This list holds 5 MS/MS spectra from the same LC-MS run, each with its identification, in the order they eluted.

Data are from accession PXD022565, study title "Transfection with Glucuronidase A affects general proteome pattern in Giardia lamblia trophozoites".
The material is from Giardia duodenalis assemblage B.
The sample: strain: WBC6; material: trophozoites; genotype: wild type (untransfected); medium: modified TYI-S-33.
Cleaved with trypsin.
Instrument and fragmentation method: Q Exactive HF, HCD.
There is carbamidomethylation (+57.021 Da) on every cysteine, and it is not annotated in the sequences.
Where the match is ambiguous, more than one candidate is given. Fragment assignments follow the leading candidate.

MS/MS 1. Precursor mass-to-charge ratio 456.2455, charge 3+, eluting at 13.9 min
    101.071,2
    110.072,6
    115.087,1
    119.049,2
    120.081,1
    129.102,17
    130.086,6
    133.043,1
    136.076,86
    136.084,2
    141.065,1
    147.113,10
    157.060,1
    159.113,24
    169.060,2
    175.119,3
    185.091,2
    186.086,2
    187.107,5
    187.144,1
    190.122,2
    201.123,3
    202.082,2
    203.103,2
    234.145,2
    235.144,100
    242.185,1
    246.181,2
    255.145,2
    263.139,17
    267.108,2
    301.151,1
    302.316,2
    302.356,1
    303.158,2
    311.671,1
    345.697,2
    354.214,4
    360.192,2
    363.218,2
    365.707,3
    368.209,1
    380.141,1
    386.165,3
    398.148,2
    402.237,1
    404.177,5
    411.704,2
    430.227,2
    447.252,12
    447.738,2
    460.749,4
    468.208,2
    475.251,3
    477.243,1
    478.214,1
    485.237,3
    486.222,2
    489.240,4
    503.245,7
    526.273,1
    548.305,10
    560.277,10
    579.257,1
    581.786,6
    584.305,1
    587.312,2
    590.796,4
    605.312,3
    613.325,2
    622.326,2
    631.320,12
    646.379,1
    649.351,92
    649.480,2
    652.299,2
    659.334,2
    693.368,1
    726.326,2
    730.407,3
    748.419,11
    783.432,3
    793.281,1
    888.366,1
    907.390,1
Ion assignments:
y_1 +R: 175.119
y_3 +NA: 360.192
y_4 +E: 489.240
y_5 +A: 560.277
y_6 +A: 631.320
b_2 +KL: 242.185
b_5 +HDQ: 622.326
b_5²⁺: 311.671
b_6²⁺ +I: 368.209
y_9-H2O²⁺: 485.237
b_4-NH3: 477.243
b_5-NH3²⁺: 303.158
imm(Q): 101.071
imm(H): 110.072
Best match: KLHDQIAAENAR as its M+1 isotope, very likely
Backbone bonds with an ion: 7 of 11

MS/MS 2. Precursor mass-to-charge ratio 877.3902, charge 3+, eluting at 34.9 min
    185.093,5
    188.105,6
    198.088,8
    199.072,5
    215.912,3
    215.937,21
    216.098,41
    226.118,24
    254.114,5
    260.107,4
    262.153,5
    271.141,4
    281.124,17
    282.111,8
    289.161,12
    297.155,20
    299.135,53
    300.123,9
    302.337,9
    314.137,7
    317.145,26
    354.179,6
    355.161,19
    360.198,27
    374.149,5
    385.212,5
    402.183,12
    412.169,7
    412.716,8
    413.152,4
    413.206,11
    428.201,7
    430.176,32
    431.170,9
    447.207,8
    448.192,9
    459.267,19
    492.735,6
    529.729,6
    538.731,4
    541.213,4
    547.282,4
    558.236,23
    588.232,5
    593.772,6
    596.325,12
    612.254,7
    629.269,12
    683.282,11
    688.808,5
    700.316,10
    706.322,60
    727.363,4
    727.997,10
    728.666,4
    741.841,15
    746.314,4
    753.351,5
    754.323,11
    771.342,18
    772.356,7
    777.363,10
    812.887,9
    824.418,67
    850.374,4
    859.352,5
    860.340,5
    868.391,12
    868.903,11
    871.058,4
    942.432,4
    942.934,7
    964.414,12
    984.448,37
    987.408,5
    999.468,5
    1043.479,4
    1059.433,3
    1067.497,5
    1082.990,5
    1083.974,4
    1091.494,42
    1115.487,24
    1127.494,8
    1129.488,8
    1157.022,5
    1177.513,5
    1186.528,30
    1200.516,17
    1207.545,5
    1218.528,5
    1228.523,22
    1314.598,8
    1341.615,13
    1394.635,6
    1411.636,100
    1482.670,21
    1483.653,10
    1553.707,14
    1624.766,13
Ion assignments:
y_3 +GGR: 289.161
y_4 +A: 360.198
y_5 +V: 459.267
y_6 +H: 596.325
y_7 +M: 727.363
y_8 +P: 824.418
y_8²⁺: 412.716
y_9 +C: 984.448
y_9²⁺: 492.735
y_10 +M: 1115.487
y_11 +A: 1186.528
y_11²⁺: 593.772
y_12 +Q: 1314.598
y_13 +P: 1411.636
y_13²⁺: 706.322
y_14 +A: 1482.670
y_14²⁺: 741.841
y_15 +A: 1553.707
y_15²⁺: 777.363
y_16 +A: 1624.766
y_16²⁺: 812.887
y_18²⁺ +MQ: 942.432
y_19²⁺ +N: 999.468
y_21²⁺ +PS: 1091.494
y_22²⁺ +M: 1157.022
y_23²⁺ +T: 1207.545
b_2 +QS: 216.098
b_3 +T: 317.145
b_4 +M: 448.192
b_7 +PSN: 746.314
b_12: 1218.528
y_13-NH3: 1394.635
y_17-NH3²⁺: 868.391
y_21-NH3²⁺: 1082.990
b_2-H2O: 198.088
b_2-NH3: 199.072
b_3-H2O: 299.135
b_3-NH3: 300.123
b_4-H2O: 430.176
b_8-H2O: 859.352
b_8-NH3: 860.340
b_9-H2O: 987.408
b_10-NH3: 1059.433
b_11-H2O: 1129.488
b_12-H2O: 1200.516
a_2: 188.105
p-H2O³⁺: 871.058
internal PS: 185.093
internal PQ: 226.118
internal MQ: 260.107
internal QAA: 271.141
internal APQ: 297.155
internal NMQ: 374.149
internal MQAA: 402.183
internal PSNMQ: 558.236
internal PSNMQA: 629.269
y_18²⁺ 13C: 942.934
Best match: QSTMPSNMQAAAPQAMCPMHVAGGR as its M+1 isotope, near certain
Backbone bonds with an ion: 19 of 24

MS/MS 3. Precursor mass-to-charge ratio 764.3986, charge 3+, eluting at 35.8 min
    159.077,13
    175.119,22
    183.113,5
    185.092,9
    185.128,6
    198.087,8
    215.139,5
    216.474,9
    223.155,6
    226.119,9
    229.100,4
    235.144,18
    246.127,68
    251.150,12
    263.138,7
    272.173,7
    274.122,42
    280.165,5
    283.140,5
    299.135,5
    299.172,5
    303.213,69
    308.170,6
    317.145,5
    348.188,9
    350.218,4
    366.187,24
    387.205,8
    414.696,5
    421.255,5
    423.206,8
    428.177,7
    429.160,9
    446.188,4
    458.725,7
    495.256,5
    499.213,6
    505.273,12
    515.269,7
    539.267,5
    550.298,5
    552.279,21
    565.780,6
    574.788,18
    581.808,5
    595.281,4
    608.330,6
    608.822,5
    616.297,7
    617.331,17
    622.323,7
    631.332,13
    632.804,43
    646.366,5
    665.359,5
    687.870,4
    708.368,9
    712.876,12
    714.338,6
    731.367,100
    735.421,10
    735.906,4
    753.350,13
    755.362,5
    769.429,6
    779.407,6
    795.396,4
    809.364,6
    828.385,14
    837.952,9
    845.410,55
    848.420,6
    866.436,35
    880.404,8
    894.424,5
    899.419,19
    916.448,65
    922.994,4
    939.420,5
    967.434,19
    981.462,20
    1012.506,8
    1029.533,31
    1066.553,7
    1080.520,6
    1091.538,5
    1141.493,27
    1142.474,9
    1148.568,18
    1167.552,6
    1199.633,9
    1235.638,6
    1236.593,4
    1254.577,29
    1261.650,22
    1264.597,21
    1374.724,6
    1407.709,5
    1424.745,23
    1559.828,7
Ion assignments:
y_1 +R: 175.119
y_2 +K: 303.213
y_4 +SD: 505.273
y_6 +PE: 731.367
y_6²⁺: 366.187
y_7 +N: 845.410
y_7²⁺: 423.206
y_8 +A: 916.448
y_8²⁺: 458.725
y_9 +L: 1029.533
y_9²⁺: 515.269
y_11 +GL: 1199.633
y_13 +PQ: 1424.745
y_13²⁺: 712.876
y_14²⁺ +L: 769.429
y_15²⁺ +H: 837.952
y_17²⁺ +AV: 922.994
y_20²⁺ +GTE: 1066.553
b_2 +AS: 159.077
b_4 +GT: 317.145
b_5 +E: 446.188
b_7 +AV: 616.297
b_8 +H: 753.350
b_9 +L: 866.436
b_11 +PQ: 1091.538
b_12 +G: 1148.568
b_12²⁺: 574.788
b_13 +L: 1261.650
b_13²⁺: 631.332
b_14 +L: 1374.724
b_14²⁺: 687.870
b_16 +AN: 1559.828
y_6-NH3: 714.338
y_7-NH3: 828.385
y_7-NH3²⁺: 414.696
y_8-NH3: 899.419
y_9-NH3: 1012.506
y_13-NH3: 1407.709
b_3-H2O: 198.087
b_4-H2O: 299.135
b_5-H2O: 428.177
b_6-H2O: 499.213
b_9-H2O: 848.420
b_12-H2O²⁺: 565.780
b_13-H2O²⁺: 622.323
internal LA: 185.128
internal HL-CO: 223.155
internal PQ: 226.119
internal HL: 251.150
internal PQG: 283.140
internal QGL: 299.172
internal AVH: 308.170
internal VHL: 350.218
internal AVHL: 421.255
internal PESD: 429.160
Best match: ASGTEAVHLPQGLLANPESDKR as its M+1 isotope, near certain
Backbone bonds with an ion: 15 of 21

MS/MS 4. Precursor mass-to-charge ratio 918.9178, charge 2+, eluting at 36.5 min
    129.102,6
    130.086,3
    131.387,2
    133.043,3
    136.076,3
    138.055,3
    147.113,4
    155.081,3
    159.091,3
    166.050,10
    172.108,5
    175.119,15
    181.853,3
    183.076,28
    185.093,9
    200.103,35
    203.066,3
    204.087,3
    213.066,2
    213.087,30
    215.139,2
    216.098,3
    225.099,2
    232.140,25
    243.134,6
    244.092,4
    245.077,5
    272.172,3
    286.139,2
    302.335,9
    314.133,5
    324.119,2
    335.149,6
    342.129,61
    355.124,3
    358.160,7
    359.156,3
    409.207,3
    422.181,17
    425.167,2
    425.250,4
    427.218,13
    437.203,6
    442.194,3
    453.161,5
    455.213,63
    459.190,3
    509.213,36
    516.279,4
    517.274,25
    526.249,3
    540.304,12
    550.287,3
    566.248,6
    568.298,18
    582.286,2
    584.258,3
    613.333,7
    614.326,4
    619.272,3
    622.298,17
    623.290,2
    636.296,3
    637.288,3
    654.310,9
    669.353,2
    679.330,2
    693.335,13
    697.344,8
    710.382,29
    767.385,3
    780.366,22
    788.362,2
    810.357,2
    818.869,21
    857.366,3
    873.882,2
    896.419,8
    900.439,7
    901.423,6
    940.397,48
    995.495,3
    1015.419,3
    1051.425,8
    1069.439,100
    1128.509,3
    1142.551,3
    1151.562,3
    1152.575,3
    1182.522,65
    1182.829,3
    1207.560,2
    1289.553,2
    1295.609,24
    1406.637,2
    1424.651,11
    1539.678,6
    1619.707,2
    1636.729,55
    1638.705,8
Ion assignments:
y_1 +R: 175.119
y_2 +C: 335.149
y_3 +S: 422.181
y_4 +S: 509.213
y_5 +L: 622.298
y_6 +A: 693.335
y_7 +S: 780.366
y_8 +C: 940.397
y_9 +E: 1069.439
y_10 +I: 1182.522
y_11 +L: 1295.609
y_12 +E: 1424.651
y_13 +D: 1539.678
y_14 +P: 1636.729
y_14²⁺: 818.869
b_2 +AQ: 200.103
b_6: 654.310
b_7 +I: 767.385
y_9-H2O: 1051.425
y_12-H2O: 1406.637
y_14-NH3: 1619.707
y_14-NH3²⁺: 810.357
b_2-NH3: 183.076
b_6-H2O: 636.296
b_6-NH3: 637.288
a_2: 172.108
internal PD-CO: 185.093
internal PD: 213.087
internal EL-CO: 215.139
internal EL: 243.134
internal DE: 245.077
internal PDE-H2O: 324.119
internal PDE: 342.129
internal DEL: 358.160
internal PDEL: 455.213
internal PDELI: 568.298
internal PDELIE: 697.344
imm(C(cam)): 133.043
Best match: AQPDELIECSALSSCR as its M+1 isotope, very likely
Backbone bonds with an ion: 14 of 15

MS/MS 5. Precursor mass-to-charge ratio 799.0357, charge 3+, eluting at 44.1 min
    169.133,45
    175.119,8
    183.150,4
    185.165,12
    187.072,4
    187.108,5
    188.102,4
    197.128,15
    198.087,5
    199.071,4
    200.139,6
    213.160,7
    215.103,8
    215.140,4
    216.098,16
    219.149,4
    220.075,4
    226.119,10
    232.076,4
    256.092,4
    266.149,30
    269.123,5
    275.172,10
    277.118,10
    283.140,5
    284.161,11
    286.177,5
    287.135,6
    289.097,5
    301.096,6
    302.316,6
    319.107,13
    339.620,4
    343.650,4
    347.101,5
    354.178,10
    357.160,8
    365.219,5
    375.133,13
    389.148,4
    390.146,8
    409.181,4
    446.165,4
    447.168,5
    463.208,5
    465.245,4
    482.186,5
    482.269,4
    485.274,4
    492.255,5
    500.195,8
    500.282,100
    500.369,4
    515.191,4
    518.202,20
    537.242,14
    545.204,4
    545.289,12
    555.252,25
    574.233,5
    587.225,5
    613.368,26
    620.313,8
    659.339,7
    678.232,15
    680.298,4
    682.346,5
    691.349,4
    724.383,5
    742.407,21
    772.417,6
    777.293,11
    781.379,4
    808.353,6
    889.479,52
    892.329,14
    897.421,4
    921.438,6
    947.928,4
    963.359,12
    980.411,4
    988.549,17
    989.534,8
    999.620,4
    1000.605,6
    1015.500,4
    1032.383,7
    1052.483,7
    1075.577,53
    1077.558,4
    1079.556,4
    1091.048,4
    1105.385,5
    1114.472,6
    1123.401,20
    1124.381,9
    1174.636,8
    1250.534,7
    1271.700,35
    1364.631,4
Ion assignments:
y_3 +GAK: 275.172
y_5 +PQ: 500.282
y_6 +L: 613.368
y_7 +E: 742.407
y_8 +F: 889.479
y_9 +V: 988.549
y_10 +S: 1075.577
y_11 +V: 1174.636
y_12 +P: 1271.700
b_3 +CSA: 319.107
b_4 +A: 390.146
b_5 +G: 447.168
b_6 +A: 518.202
b_7 +C: 678.232
b_8 +V: 777.293
b_9 +D: 892.329
b_10 +A: 963.359
b_11 +C: 1123.401
y_2-H2O: 200.139
b_3-H2O: 301.096
b_6-H2O: 500.195
b_11-H2O: 1105.385
a_2: 220.075
internal PV-CO: 169.133
internal DA: 187.072
internal VS: 187.108
internal PV: 197.128
internal VD: 215.103
internal PQ: 226.119
internal AC: 232.076
internal PVS-H2O: 266.149
internal FE: 277.118
internal PQG: 283.140
internal PVS: 284.161
internal VSV: 286.177
internal SAAG: 287.135
internal GAC: 289.097
internal DAC: 347.101
internal PQGA: 354.178
internal CPV: 357.160
internal CVD: 375.133
internal PVSVFE: 659.339
Best match: CSAAGACVDACPVSVFELPQGAK as its M+1 isotope, near certain
Backbone bonds with an ion: 17 of 22